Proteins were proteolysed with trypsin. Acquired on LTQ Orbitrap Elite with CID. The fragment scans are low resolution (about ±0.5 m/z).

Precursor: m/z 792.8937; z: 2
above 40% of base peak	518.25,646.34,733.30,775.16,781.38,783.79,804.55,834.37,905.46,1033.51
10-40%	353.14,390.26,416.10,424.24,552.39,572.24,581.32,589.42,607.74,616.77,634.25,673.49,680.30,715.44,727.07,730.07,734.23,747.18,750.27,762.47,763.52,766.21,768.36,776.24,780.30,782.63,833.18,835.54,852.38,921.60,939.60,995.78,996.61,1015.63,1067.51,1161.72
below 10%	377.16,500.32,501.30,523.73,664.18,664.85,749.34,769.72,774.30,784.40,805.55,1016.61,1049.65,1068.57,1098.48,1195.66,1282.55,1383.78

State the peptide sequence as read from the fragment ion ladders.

The 2+ precursor at m/z 792.8937 corresponds to a neutral mass of 1583.773 Da.

y ions, from the C-terminus, starting at water plus a proton (19.018):
y ion 390.26: +371.24 = an unassigned stretch
y ion 518.25: +127.99 = K/Q
y ion 589.42: +71.17 = A
y ion 646.34: +56.92 = G
y ion 733.30: +86.96 = S
y ion 804.55: +71.25 = A
y ion 905.46: +100.91 = T
y ion 1033.51: +128.05 = K/Q
y ion 1161.72: +128.21 = K/Q
From the end of the y ladder to the whole peptide (MH+): 423.06 = an unassigned stretch

b series (read from the N-terminus; start 1.007, a proton):
b ion 353.14: +352.13 = an unassigned stretch
b ion 424.24: +71.10 = A
b ion 552.39: +128.15 = K/Q
b ion 680.30: +127.91 = K/Q
b ion 781.38: +101.08 = T
b ion 852.38: +71.00 = A
b ion 939.60: +87.22 = S
b ion 1067.51: +127.91 = possibly K/Q, or A + G (order not shown)
b ion 1195.66: +128.15 = K/Q
b ion 1282.55: +86.89 = S
Subtracting water and the last b ion from MH+: 284.22 = possibly F + H, or H + M(+15.99), or K/Q + R (order not shown)

That gives [352.13 Da]A(K/Q)(K/Q)TASGA(K/Q)S[284.22 Da]; these steps do not settle the rest.

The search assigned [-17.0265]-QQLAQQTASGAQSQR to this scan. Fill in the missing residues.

352.13: [-17.0265]-QQL, 352.175 by calculation
284.22: QR, 284.160 by calculation
Its calculated mass is 1583.765 Da, and the precursor gives 1583.773.

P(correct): 0.99
Identified fragments: 390.26 [y3], 518.25 [y4], 589.42 [y5], 646.34 [y6], 733.30 [y7], 804.55 [y8], 905.46 [y9], 1033.51 [y10], 1161.72 [y11], 581.32 [y11++], 616.77 [y12++], 673.49 [y13++], 353.14 [b3], 424.24 [b4], 552.39 [b5], 680.30 [b6], 781.38 [b7], 852.38 [b8], 939.60 [b9], 1067.51 [b11], 1195.66 [b12], 1282.55 [b13], 500.32 [y4-H2O], 501.30 [y4-NH3], 834.37 [b8-H2O], 1049.65 [b11-H2O], 783.79 [parent-H2O++], 734.23 [y7 13C], 805.55 [y8 13C], 835.54 [b8-H2O 13C], 1068.57 [b11 13C]